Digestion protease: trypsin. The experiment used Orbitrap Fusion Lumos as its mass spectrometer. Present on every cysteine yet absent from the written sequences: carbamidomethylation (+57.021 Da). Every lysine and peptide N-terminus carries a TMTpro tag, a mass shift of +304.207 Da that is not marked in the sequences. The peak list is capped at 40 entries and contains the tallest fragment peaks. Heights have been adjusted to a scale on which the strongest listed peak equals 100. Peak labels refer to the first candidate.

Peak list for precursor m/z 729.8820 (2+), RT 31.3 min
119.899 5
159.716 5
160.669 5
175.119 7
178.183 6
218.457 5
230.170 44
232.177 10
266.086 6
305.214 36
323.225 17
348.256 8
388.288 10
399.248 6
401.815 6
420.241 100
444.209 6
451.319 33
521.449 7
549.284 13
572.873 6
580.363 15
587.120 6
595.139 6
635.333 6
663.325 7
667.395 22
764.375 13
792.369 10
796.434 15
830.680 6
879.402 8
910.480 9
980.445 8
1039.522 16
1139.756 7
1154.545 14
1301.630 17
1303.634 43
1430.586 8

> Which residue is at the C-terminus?
Lysine, written K.

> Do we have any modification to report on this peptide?
Yes - deamidation on N1.

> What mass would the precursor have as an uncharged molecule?
(m/z − 1.00728) × 2 = 1457.749 Da.

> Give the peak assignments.
y1+ = 451.32, y2+ = 580.36, y3+ = 667.40, y4+ = 796.43, y5+ = 910.48, y6+ = 1039.52, b1+ = 420.24, b2+ = 549.28, b3+ = 663.33, b4+ = 792.37, b5+ = 879.40, a3+ = 635.33, a4+ = 764.38, intact tag = 305.21

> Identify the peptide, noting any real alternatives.
- N[+0.9840]ENESEK - 0.99

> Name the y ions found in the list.
y1, y2, y3, y4, y5 and y6.

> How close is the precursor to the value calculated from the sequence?
The deviation from the calculated m/z of 729.8820 is 0.0 ppm.

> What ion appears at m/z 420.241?
m/z 420.241 is labelled b1+, which refers to the first residue (N), charge 1+.